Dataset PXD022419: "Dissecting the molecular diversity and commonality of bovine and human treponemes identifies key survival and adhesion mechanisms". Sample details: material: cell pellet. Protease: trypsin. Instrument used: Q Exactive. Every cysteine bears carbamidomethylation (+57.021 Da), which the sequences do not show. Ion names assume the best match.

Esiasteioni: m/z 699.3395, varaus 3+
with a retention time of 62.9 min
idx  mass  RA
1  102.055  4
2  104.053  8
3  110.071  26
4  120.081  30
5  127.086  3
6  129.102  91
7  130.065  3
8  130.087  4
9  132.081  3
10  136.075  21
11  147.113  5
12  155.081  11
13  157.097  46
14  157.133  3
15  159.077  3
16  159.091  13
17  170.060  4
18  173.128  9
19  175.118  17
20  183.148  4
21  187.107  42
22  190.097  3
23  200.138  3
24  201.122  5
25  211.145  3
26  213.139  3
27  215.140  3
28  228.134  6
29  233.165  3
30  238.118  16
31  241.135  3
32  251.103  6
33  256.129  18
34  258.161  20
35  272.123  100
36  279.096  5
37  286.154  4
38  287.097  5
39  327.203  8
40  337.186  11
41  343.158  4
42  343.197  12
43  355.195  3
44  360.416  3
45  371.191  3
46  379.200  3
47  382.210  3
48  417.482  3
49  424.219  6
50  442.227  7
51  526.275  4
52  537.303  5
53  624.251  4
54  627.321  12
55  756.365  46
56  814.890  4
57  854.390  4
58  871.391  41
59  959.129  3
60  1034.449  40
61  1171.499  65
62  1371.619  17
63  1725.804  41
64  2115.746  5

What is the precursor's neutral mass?
Neutral mass: 2094.997 Da; formula: (m/z − 1.00728) × 3.

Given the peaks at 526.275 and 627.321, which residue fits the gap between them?
With a residue mass of 101.048, threonine (T) matches the gap of 101.046.

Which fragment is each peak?
m/z 175.12: y1 +R
m/z 526.28: y4 +GFF
m/z 627.32: y5 +T
m/z 756.37: y6 +E
m/z 871.39: y7 +N[Deamidated]
m/z 1034.45: y8 +Y
m/z 1371.62: y11 +SIH
m/z 814.89: y14²⁺ +GTV
m/z 1725.80: y15 +P
m/z 157.10: b2 +GV
m/z 272.12: b3 +D
m/z 371.19: b4 +V
m/z 129.10: a2
m/z 343.20: a4
m/z 127.09: internal PG-CO
m/z 155.08: internal PG
m/z 159.08: internal GT
m/z 173.13: internal TV-CO
m/z 187.11: internal VS
m/z 201.12: internal TV
m/z 238.12: internal PGT-H2O
m/z 251.10: internal YN[Deamidated]-CO
m/z 256.13: internal PGT
m/z 279.10: internal YN[Deamidated]
m/z 355.20: internal VPGT
m/z 442.23: internal PGTVS
m/z 102.06: imm(E)
m/z 110.07: imm(H)
m/z 120.08: imm(F)
m/z 136.08: imm(Y)

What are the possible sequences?
GVDVPGTVSIHYN[Deamidated]ETGFFR (secure, 99%)